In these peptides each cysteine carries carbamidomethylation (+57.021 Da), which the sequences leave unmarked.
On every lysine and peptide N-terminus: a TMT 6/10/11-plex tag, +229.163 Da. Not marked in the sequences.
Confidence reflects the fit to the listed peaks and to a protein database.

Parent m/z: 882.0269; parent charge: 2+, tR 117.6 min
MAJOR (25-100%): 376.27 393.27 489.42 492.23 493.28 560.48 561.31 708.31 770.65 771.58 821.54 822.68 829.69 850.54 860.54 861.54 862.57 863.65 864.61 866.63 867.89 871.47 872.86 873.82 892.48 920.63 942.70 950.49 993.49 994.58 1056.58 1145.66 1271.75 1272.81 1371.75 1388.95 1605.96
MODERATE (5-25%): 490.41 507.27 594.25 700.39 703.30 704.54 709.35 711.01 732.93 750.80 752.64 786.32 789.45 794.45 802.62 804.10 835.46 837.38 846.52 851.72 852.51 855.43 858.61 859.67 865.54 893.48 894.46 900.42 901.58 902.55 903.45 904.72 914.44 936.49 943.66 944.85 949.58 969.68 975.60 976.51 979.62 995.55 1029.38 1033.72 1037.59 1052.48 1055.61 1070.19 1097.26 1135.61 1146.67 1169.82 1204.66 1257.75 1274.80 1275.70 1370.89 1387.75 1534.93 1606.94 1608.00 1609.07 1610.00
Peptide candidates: {"YNSNLATPIAIK": "99%"}
Intensity explained: 30%
Cleavages seen: 10 of 11
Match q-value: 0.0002
Marked peaks:
770.65 → y5
993.49 → b7
560.48 → y3
376.27 → y1
892.48 → b6
871.47 → y6
771.58 → y5 iso1
821.54 → b5
708.31 → b4
489.42 → y2
393.27 → b1
942.70 → y7
975.60 → b7-H2O
1169.82 → y9
1387.75 → b11
893.48 → b6 iso1
709.35 → b4 iso1
507.27 → b2
943.66 → y7 iso1
1274.80 → b10
1055.61 → y8
1275.70 → b10 iso1
1257.75 → b10-NH3
594.25 → b3
752.64 → y5-H2O
1370.89 → y11

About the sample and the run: Organism of origin: Homo sapiens. Peptides were produced with trypsin as the protease. The fragmentation method was CID, and the measurements were made on Orbitrap Fusion. The fragment scans are low resolution (about ±0.5 m/z).